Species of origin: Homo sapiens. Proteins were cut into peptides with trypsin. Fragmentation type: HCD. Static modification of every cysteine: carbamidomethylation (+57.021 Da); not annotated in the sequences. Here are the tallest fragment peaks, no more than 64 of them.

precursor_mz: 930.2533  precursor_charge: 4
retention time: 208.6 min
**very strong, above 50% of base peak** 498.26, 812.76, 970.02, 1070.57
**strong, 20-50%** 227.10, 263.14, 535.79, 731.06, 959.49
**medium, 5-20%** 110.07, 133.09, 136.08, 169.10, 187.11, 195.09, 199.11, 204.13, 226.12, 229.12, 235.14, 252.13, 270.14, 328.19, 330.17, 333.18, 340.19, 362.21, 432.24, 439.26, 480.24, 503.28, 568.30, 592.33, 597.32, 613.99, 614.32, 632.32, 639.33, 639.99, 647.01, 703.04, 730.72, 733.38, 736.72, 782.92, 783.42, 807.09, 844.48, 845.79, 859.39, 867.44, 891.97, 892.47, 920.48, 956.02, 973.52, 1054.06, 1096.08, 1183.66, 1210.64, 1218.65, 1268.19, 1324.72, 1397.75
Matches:
1. HGLNGILVSNHGARQLDGVPATIDVLPEIVEAVEGK	firm
PTMs: none
Molecular formula: C163H269N47O52
Theoretical neutral mass: 3716.9850 Da
From protein: 2-Hydroxyacid oxidase 1 (HAO1, Q9UJM8)
Species: Homo sapiens
Precursor neutral mass: 3716.984 Da
Order taken from the database: H1-G2, L3-D17, P20-A21, I29-V30, G35-K36
Fragment annotation:
Imm-H 110.07
int. PA 169.10
y2-17 187.11
b2 195.09
int. PE-28 199.11
y2 204.13
int. PE 227.10
int. LD 229.12
int. PAT-18 252.13
int. PAT 270.14
int. IDV 328.19
int. TID 330.17
y3 333.18
int. LPE 340.19
y4 432.24
int. VLPE 439.26
int. PATID 498.26
y5 503.28
y10^2+ 535.79
int. PEIVE 568.30
int. PATIDV 597.32
b18^3+ 613.99
b18^3+ 13C 614.32
y6 632.32
int. PEIVEA 639.33
b19^3+ 647.01
b21^3+ 703.04
b22^3+ 736.72
b24^3+ 812.76
y8 844.48
b25^3+ 845.79
b17^2+ 891.97
b17^2+ 13C 892.47
b18^2+ 920.48
b19^2+ 970.02
y9 973.52
b21^2+ 1054.06
y10 1070.57
b22-17^2+ 1096.08
y11 1183.66
b24^2+ 1218.65
b26^2+ 1324.72
y13 1397.75